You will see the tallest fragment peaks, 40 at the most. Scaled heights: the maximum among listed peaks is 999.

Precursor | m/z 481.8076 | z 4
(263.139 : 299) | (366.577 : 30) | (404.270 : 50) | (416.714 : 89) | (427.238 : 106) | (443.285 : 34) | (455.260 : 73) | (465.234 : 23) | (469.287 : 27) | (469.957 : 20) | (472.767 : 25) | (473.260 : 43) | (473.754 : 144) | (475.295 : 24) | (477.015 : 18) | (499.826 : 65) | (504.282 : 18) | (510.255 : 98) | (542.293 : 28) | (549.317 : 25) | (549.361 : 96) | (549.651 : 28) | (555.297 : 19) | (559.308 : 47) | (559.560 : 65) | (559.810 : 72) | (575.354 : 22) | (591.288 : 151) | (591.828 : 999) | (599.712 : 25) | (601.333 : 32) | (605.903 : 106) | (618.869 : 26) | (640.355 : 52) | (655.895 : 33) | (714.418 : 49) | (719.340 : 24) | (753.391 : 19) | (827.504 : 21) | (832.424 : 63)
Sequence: KVFEPILVIGRAKVKNL
Chance of being right: 90%
Mods: none | Elemental formula: C91H158N24O21 | Monoisotopic mass: 1923.2033 Da | Precursor error: -1.1 ppm | Cleavages seen: 6 of 16 | Organism: Chlamydomonas reinhardtii | Precursor neutral mass: 1923.201 Da | Order not shown by the fragments: K1-E4, G10-L17
Matched peaks:
443.285: y8++
499.826: y9++
549.361: y10++
366.577: y10+++
605.903: y11++
404.270: y11+++
504.282: b4
601.333: b5
714.418: b6
827.504: b7

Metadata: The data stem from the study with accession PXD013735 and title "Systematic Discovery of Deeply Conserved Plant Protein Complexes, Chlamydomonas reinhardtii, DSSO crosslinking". Origin (species): Chlamydomonas reinhardtii. Sample conditions: run type: fraction series; strain: UTEX 90; material: whole-cell native extract; treatment: DSSO crosslinking (0.5 mM, 1 hour); extract: size exclusion chromatography fraction of native extract; fraction: SEC fraction 16. The digestion used chymotrypsin. How were the spectra acquired? On Orbitrap Fusion Lumos, using CID.